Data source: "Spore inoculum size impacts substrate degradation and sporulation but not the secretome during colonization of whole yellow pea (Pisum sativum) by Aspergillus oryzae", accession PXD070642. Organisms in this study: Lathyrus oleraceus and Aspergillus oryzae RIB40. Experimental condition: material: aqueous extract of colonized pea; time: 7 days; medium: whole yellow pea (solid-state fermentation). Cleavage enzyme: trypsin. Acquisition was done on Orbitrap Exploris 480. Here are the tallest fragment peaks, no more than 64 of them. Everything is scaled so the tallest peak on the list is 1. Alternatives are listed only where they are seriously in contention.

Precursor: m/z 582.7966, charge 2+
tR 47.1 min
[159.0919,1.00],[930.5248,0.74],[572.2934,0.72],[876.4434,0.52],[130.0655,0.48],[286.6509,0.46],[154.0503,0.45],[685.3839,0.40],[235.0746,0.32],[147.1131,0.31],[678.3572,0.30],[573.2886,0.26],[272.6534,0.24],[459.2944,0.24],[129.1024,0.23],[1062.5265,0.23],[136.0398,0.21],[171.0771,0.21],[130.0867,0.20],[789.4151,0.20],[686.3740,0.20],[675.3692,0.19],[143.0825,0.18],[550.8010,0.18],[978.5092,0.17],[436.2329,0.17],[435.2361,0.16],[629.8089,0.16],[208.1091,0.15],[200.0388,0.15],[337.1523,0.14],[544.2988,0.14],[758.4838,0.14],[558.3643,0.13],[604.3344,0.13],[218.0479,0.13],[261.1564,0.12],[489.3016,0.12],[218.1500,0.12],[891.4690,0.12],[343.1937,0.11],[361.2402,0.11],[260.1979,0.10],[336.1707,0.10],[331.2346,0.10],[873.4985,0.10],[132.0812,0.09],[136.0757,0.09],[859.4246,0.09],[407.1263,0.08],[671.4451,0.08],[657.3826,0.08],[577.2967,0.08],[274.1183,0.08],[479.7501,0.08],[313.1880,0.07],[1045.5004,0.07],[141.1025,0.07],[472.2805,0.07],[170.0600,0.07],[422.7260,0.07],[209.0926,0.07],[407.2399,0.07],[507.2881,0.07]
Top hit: SM[Oxidation]GDSLVGALAK (prob. 99%)
Modified residues: oxidation on M2
Chemical formula: C48H85N13O18S
Precursor mass error: -6.0 ppm
Matched intensity: 26%
Observed mass: 1163.579 Da
Peak labels: 129.10 y1-H2O+, 130.09 y1-NH3+, 147.11 y1+, 171.08 b2-CH4SO+, 218.15 y2+, 235.07 b2+, 313.19 int GALA, 331.23 y3+, 407.13 b4+, 459.29 y5+, 550.80 p-CH4SO++, 558.36 y6+, 671.45 y7+, 758.48 y8+, 873.50 y9+, 930.52 y10+